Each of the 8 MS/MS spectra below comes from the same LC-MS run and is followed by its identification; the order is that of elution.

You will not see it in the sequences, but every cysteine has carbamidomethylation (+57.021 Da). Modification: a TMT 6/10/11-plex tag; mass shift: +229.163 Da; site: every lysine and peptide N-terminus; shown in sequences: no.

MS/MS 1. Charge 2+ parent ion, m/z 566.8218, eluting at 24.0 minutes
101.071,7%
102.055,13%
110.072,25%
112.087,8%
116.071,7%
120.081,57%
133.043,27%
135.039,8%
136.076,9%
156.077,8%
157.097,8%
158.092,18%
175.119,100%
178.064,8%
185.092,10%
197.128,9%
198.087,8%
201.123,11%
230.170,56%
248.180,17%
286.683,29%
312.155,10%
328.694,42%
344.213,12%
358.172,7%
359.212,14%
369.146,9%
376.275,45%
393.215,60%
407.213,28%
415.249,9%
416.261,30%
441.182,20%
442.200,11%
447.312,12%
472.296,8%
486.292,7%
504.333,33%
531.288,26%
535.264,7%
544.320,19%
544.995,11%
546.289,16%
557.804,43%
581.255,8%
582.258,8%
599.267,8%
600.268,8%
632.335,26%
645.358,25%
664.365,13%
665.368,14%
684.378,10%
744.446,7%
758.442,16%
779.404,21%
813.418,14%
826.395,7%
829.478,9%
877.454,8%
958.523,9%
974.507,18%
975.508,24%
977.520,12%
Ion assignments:
- immonium E, 102.055
- immonium R-NH3, 112.087
- y1-NH3, 158.092
- y1, 175.119
- whole tag, 230.170
- b1, 344.213
- y3-NH3, 358.172
- b2, 415.249
- b3, 546.289
- b4, 645.358
- b5, 758.442
- b6, 829.478
- b7, 958.523
Call: NAMVLAER [99%]

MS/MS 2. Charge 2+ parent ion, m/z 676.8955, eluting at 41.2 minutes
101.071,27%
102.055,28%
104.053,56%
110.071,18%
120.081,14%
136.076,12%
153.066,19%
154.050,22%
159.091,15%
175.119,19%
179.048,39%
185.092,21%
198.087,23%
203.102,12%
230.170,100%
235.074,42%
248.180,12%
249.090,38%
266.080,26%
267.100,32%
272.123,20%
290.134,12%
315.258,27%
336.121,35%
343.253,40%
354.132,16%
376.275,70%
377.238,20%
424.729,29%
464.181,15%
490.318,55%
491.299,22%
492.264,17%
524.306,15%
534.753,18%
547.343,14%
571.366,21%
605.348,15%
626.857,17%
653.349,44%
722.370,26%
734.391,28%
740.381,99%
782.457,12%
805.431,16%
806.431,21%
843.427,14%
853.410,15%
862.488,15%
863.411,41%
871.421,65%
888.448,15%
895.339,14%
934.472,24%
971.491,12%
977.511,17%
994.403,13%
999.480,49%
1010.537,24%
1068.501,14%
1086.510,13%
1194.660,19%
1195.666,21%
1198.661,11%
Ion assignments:
- immonium F, 120.081
- whole tag, 230.170
- a1, 315.258
- b1, 343.253
- y1, 376.275
- y2, 491.299
- b3, 547.343
- y5, 806.431
- b6, 862.488
- b7, 977.511
- y7, 1010.537
Call: IGFLSDDK [98%]
Likely interfering peptide: FFESMQSM[+15.9949]T [z=2] - y2 267.100, y3 354.132, b2 524.306, b3 653.349, b4 740.381, b5 871.421, b6 999.480, b7 1086.510

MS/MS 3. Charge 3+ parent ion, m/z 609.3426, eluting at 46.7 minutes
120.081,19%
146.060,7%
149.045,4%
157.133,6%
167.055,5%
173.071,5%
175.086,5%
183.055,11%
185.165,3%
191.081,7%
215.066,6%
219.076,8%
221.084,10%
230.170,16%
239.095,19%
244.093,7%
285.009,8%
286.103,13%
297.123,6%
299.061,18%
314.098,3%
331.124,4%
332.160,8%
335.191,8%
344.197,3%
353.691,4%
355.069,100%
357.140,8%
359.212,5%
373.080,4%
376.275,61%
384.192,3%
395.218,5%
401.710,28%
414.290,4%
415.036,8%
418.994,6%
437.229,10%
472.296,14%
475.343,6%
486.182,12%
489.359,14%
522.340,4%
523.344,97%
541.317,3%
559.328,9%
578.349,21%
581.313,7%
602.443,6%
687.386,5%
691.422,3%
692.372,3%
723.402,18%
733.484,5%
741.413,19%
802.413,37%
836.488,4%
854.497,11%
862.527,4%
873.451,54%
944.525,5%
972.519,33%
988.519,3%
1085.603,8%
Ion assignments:
- immonium F, 120.081
- whole tag, 230.170
- y1, 376.275
- b2, 414.290
- y2, 475.343
- y4, 691.422
Call: LAPGFSADFSEVK [90%]

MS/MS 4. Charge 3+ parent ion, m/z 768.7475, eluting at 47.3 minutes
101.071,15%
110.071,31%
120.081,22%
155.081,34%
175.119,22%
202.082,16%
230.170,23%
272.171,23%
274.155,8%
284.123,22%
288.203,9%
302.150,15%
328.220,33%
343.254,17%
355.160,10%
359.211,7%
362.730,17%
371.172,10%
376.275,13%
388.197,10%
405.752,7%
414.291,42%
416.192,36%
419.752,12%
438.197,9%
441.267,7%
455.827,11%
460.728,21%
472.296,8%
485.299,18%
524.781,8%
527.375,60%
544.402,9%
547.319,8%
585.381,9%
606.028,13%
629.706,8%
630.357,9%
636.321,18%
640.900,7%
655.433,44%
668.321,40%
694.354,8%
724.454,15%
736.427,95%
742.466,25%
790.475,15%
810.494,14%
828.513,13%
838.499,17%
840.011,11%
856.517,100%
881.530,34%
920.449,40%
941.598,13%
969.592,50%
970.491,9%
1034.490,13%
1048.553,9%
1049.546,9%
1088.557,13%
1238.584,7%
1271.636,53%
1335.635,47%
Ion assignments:
- immonium Q, 101.071
- immonium F, 120.081
- internal PG, 155.081
- y1, 175.119
- internal SN, 202.082
- whole tag, 230.170
- y2, 288.203
- internal PGF, 302.150
- b1, 343.254
- b2, 414.291
- internal PGFN, 416.192
- y8 2+, 460.728
- b3, 527.375
- y5, 547.319
- y6-CH4SO, 630.357
- y12-CH4SO 2+, 636.321
- b4, 655.433
- y12 2+, 668.321
- y6, 694.354
- b5-H2O, 724.454
- b5, 742.466
- b6-H2O, 838.499
- y8, 920.449
- a7, 941.598
- b7, 969.592
- y9-CH4SO, 970.491
- y9, 1034.490
- y11, 1238.584
- y12-CH4SO, 1271.636
- y12, 1335.635
Call: IALQSNIPGFNPEM[+15.9949]STALR [99%]

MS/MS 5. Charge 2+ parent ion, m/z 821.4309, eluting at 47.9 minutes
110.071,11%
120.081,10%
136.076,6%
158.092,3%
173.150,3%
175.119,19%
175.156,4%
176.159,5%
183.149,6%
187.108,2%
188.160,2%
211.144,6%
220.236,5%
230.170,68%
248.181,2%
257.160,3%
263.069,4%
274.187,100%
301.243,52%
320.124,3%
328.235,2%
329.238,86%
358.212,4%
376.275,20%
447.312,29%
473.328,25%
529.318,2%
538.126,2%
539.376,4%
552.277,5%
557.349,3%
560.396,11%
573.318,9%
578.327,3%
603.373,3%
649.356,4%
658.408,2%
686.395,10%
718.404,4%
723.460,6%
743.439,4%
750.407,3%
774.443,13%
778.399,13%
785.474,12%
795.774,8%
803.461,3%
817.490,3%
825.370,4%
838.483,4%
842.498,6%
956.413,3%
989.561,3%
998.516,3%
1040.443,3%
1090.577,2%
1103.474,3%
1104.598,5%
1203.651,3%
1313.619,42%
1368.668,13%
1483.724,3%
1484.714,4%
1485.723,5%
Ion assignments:
- immonium F, 120.081
- immonium Y, 136.076
- y1-NH3, 158.092
- y1, 175.119
- internal PL-CO, 183.149
- internal PL, 211.144
- whole tag, 230.170
- y2-NH3, 257.160
- y2, 274.187
- a1, 301.243
- b1, 329.238
- internal PLF, 358.212
- b3, 539.376
- y4, 552.277
- b5, 817.490
- y7, 825.370
- y8, 956.413
- b8, 1090.577
- y9, 1103.474
- y11, 1313.619
- b10, 1368.668
Call: VPLFMGSEYDVR [99%]

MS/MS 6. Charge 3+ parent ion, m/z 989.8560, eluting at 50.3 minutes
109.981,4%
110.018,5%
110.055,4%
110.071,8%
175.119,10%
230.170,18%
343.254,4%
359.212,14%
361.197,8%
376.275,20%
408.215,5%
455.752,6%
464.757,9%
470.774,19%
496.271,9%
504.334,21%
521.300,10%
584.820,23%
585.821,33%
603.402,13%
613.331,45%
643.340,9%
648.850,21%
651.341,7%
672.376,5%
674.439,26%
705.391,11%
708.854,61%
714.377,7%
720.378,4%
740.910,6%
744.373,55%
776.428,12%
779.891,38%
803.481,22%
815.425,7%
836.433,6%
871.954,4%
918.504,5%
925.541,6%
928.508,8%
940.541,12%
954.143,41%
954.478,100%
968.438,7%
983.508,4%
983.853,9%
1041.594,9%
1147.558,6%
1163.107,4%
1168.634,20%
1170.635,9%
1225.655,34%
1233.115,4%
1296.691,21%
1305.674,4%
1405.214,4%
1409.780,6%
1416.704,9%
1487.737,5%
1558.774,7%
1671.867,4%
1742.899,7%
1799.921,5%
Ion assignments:
- immonium H, 110.071
- whole tag, 230.170
- b1, 359.212
- y1, 376.275
- b5 2+, 408.215
- b6-H2O 2+, 455.752
- b6 2+, 464.757
- y6 2+, 470.774
- b2, 496.271
- y2, 504.334
- b7 2+, 521.300
- y8 2+, 584.820
- b8 2+, 585.821
- y3, 603.402
- y9 2+, 613.331
- b3, 643.340
- y10 2+, 648.850
- b9 2+, 651.341
- y4, 674.439
- y11 2+, 705.391
- b10 2+, 708.854
- b4, 714.377
- y12 2+, 740.910
- b11 2+, 744.373
- y13 2+, 776.428
- b12 2+, 779.891
- y5, 803.481
- b5, 815.425
- b13 2+, 836.433
- b14 2+, 871.954
- b6, 928.508
- y6, 940.541
- p-H2O 3+, 983.853
- b7, 1041.594
- b19 2+, 1147.558
- y20 2+, 1163.107
- y8, 1168.634
- b8, 1170.635
- y9, 1225.655
- y10, 1296.691
- y11, 1409.780
- b10, 1416.704
- b11, 1487.737
- b12, 1558.774
- b13, 1671.867
- b14, 1742.899
- b15, 1799.921
Call: EHFATLLEMDAALAGPMHEAVQK [99%]

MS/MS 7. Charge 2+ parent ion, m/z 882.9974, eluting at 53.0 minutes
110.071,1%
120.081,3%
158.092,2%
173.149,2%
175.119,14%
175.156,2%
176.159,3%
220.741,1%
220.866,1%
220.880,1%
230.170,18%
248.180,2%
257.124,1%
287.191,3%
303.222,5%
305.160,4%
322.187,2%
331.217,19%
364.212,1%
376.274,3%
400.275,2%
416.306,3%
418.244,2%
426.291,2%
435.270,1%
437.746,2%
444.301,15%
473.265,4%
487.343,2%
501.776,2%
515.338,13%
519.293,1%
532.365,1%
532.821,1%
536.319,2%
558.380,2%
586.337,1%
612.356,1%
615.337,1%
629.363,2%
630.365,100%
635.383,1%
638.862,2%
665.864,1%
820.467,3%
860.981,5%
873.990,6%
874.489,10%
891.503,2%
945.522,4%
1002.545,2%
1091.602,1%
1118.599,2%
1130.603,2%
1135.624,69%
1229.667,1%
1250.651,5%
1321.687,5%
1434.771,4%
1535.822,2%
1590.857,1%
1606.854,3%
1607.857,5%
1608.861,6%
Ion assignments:
- immonium F, 120.081
- y1-NH3, 158.092
- y1, 175.119
- whole tag, 230.170
- internal AGQ, 257.124
- a1, 303.222
- y2-NH3, 305.160
- y2, 322.187
- b1, 331.217
- a2, 416.306
- y3-NH3, 418.244
- b2-H2O, 426.291
- y3, 435.270
- y8-NH3 2+, 437.746
- b2, 444.301
- a3, 487.343
- b3, 515.338
- y4-NH3, 519.293
- y4, 536.319
- b4-H2O, 612.356
- b4, 630.365
- y5, 635.383
- y7, 820.467
- p-H2O 2+, 873.990
- b6, 874.489
- y8, 891.503
- b7, 945.522
- b8, 1002.545
- y10-NH3, 1118.599
- b9, 1130.603
- y10, 1135.624
- b10, 1229.667
- y11, 1250.651
- y12, 1321.687
- y13, 1434.771
- b13, 1590.857
Call: TLADPFAGQVTLFR [99%]

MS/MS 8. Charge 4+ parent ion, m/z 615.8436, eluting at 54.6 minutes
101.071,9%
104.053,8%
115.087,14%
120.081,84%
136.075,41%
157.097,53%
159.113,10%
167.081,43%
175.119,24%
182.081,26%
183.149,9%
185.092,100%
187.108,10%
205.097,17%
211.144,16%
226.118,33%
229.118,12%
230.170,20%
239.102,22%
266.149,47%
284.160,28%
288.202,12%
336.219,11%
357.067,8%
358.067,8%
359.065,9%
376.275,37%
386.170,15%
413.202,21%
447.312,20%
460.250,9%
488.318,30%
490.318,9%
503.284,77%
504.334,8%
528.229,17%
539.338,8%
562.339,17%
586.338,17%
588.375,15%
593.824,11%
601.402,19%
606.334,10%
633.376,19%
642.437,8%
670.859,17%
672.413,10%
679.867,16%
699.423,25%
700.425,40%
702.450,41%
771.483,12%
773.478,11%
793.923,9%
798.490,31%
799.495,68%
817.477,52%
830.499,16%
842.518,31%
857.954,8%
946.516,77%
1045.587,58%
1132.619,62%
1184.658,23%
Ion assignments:
- immonium Q, 101.071
- whole tag, 230.170
- y1, 376.275
- y2, 447.312
- y3, 562.339
- b8 2+, 593.824
- y4, 633.376
- b10-H2O 2+, 670.859
- b10 2+, 679.867
- b12 2+, 793.923
- b13 2+, 857.954
Call: RLDSAWLDATVEQLADAK [90%]

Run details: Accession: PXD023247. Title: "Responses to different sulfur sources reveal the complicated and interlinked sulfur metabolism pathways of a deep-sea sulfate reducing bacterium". Species of origin: Oceanidesulfovibrio marinus. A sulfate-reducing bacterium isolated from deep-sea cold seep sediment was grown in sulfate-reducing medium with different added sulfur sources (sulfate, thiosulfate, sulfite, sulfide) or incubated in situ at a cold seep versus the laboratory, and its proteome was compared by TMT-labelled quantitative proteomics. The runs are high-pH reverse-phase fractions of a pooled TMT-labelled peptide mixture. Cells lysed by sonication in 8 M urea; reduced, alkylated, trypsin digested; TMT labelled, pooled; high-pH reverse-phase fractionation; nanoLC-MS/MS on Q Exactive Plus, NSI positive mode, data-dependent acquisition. Digestion protease: trypsin. Data were collected with HCD fragmentation on Q Exactive Plus.